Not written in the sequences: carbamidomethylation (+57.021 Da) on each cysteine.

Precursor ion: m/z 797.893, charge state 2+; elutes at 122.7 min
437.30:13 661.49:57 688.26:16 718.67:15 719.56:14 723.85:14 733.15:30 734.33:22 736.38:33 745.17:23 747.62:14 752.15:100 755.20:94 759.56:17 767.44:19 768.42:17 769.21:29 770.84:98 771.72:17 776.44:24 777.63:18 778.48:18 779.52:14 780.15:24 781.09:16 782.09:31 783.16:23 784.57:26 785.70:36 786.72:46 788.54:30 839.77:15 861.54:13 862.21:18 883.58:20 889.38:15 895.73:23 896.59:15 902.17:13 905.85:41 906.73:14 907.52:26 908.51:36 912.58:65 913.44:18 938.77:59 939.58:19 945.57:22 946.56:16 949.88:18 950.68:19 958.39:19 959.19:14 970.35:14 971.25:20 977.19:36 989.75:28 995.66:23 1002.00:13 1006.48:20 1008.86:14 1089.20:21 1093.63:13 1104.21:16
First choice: ASDPMSVEDLLYVR
How sure: moderate
Ion assignments:
m/z 437.30: y3
m/z 661.49: y11++
m/z 688.26: b7
m/z 907.52: y7
m/z 1006.48: y8
m/z 1093.63: y9

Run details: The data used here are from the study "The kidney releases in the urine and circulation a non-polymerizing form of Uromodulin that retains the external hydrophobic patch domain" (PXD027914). The specimen is from Homo sapiens. Proteolytic enzyme: trypsin. Precursors were fragmented using CID. The fragment scans are low resolution (about ±0.5 m/z).